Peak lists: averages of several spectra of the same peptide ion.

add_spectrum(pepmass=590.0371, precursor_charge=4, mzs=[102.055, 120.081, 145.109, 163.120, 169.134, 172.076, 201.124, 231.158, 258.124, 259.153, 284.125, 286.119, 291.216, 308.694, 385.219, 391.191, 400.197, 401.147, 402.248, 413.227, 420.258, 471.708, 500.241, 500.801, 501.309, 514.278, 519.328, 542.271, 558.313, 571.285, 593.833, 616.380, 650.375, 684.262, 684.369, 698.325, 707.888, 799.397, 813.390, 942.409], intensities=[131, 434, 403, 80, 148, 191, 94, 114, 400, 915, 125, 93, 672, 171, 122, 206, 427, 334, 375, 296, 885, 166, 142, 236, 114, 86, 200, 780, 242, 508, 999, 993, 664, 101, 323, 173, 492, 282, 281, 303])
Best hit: [+144.1021]-NPGES[+79.9663]SFDLADRLDPVEK[+144.1021]
Certainty: 0.50
Other candidates: [+144.1021]-NPGESS[+79.9663]FDLADRLDPVEK[+144.1021] 0.45
The fragments leave the site open.
Source protein: Extracellular superoxide dismutase [Cu-Zn] (Sod3, O09164)
Marked peaks, assuming the first: 102.06 [immonium E], 120.08 [immonium F], 145.11 [cleaved tag], 231.16 [a1], 259.15 [b1], 284.13 [internal PGE], 291.22 [y1], 308.69 [y4²⁺], 385.22 [internal DRL], 402.25 [y2-H2O], 413.23 [b3], 420.26 [y2], 500.24 [internal DRLD], 500.80 [y7²⁺], 501.31 [y3-H2O], 514.28 [a4], 519.33 [y3], 542.27 [b4], 558.31 [y8²⁺], 593.83 [y9²⁺], 616.38 [y4], 650.38 [y10²⁺], 698.33 [b6-H3PO4], 707.89 [y11²⁺]

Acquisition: The sample is from Mus musculus. Dissociation method: HCD.